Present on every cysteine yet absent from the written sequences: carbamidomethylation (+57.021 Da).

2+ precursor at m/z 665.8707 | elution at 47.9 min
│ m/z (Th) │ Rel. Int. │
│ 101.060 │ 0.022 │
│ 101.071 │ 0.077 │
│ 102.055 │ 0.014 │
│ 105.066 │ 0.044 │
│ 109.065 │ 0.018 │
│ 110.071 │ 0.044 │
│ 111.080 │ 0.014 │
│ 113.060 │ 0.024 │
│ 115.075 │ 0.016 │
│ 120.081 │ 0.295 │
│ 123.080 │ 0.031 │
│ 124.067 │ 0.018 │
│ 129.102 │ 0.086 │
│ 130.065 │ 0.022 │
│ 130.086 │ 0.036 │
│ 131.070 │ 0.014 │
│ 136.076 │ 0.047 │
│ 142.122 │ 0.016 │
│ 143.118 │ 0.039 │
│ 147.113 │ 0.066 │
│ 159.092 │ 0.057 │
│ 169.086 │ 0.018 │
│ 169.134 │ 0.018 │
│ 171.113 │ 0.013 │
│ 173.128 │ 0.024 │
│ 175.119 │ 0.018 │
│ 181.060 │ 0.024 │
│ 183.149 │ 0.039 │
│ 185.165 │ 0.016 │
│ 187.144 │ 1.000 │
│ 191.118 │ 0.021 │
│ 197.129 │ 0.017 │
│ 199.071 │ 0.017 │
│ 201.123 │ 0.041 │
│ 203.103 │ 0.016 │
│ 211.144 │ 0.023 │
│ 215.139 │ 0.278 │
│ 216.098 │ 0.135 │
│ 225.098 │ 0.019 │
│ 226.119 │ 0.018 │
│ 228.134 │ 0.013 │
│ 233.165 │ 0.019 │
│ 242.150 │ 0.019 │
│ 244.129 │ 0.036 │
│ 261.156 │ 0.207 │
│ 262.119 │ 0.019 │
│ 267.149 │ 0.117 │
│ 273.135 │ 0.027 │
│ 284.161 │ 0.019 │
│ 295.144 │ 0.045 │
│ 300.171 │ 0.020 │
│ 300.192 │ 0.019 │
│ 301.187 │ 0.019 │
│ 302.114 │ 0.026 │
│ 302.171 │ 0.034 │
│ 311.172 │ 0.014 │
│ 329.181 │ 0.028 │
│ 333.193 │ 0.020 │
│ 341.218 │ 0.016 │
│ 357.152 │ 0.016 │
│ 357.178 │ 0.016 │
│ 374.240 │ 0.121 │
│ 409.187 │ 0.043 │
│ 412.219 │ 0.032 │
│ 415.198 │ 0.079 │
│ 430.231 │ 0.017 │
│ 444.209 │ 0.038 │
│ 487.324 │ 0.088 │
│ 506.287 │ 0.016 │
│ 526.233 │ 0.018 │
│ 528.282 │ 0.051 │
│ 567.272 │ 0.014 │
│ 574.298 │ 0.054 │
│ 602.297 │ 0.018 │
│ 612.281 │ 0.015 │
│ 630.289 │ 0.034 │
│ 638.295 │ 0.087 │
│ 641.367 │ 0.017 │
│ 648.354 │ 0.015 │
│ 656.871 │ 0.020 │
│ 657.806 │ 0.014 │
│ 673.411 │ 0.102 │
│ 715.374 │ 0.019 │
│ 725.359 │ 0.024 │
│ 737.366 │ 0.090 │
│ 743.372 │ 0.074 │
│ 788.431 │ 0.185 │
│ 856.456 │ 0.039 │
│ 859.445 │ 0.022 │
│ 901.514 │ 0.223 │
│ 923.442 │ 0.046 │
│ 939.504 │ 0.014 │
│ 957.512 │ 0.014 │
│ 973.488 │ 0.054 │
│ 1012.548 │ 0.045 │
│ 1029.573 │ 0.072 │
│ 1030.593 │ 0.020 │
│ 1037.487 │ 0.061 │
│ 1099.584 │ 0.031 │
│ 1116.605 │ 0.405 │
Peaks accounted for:
147.113,y1 +K
261.156,y2 +N
374.240,y3 +I
487.324,y4 +L
788.431,y6 +DW
901.514,y7 +L
1029.573,y8 +Q
1116.605,y9 +S
215.139,b2 +TL
302.171,b3 +S
430.231,b4 +Q
957.512,b8
129.102,y1-H2O
130.086,y1-NH3
244.129,y2-NH3
1012.548,y8-NH3
506.287,y8-H2O^2+
1099.584,y9-NH3
197.129,b2-H2O
284.161,b3-H2O
412.219,b4-H2O
187.144,a2
656.871,prec-H2O^2+
173.128,int LS-CO
201.123,int LS
216.098,int SQ
228.134,int IN
242.150,int QL
300.171,int WL
302.114,int DW
311.172,int LSQ-H2O
329.181,int LSQ
341.218,int LIN
357.178,int QLD
415.198,int LDW
444.209,int SQLD
528.282,int LDWL
101.071,imm Q
159.092,imm W
Plausible peptides: {"TLSQLDWLINK": "99%"}
Mods: none
Molecular formula: C61H99N15O18
Monoisotopic mass: 1329.7293 Da
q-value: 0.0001
Precursor neutral mass: 1329.727 Da
Residues the ladder does not order: T1-L2, D6-W7
Likely interfering peptide: FFNWVGTM(ox)WK [z=2] - b2 295.144, y2 333.193, b3 409.187, y5 638.295, y6 737.366, y7 923.442, y8 1037.487

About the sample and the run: Digest: trypsin. Fragmentation was carried out by HCD, with Orbitrap Exploris 480 as the instrument.